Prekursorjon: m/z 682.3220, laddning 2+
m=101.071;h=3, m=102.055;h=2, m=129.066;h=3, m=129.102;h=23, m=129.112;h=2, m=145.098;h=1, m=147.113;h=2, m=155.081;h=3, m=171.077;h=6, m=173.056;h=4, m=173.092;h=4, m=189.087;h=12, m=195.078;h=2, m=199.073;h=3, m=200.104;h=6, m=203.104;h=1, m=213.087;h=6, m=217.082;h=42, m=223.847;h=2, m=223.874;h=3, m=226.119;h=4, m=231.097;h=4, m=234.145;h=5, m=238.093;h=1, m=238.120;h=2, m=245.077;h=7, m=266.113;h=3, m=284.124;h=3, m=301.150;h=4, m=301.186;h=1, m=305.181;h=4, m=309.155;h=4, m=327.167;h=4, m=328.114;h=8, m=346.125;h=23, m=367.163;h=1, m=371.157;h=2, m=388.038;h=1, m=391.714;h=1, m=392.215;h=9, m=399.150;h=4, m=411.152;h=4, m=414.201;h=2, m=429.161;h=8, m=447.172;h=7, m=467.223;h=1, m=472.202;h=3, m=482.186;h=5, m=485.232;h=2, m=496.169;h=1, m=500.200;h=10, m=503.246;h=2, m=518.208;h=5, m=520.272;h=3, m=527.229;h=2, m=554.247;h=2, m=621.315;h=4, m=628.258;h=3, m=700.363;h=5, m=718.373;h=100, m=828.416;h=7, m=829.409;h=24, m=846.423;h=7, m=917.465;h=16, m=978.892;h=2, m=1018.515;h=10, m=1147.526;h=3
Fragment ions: 147.113 y1 | 234.145 y2 | 305.181 y3 | 392.215 y4 | 520.272 y5 | 621.315 y6 | 718.373 y7 | 846.423 y8 | 917.465 y9 | 1018.515 y10 | 217.082 b2 | 346.125 b3 | 447.172 b4 | 518.208 b5 | 129.102 y1-H2O | 503.246 y5-NH3 | 700.363 y7-H2O | 828.416 y8-H2O | 829.409 y8-NH3 | 199.073 b2-H2O | 328.114 b3-H2O | 429.161 b4-H2O | 500.200 b5-H2O | 628.258 b6-H2O | 189.087 a2 | 145.098 internal-TA-CO | 155.081 internal-TA-H2O | 173.092 internal-TA | 200.104 internal-AQ | 203.104 internal-ET-CO | 213.087 internal-ET-H2O | 226.119 internal-QP | 231.097 internal-ET | 245.077 internal-DE | 301.150 internal-TAQ | 309.155 internal-QPT-H2O | 327.167 internal-QPT | 414.201 internal-PTQS | 485.232 internal-PTQSA | 101.071 immonium Q | 102.055 immonium E
Interpretation: TDETAQPTQSASK - 99%
Formula: C54H90N16O25
Calculated mass: 1362.6263 Da
Precursor error: +2.3 ppm
Explained intensity: 86%
Bond coverage: 11 of 12
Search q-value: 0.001
Protein match: mRNA cap binding protein eIF-4F (TIF4631, A6ZUH3)
Species: Saccharomyces cerevisiae
Precursor neutral mass: 1362.629 Da

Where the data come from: The sample originates from Saccharomyces cerevisiae. The sample: material: cell lysate; extract: GFP-Trap immunoprecipitate. Digestion protease: trypsin. The mass spectrometer used for acquisition was Q Exactive HF. The peak lists were processed by MaxQuant, which moves fragments of known charge to their 1+ m/z.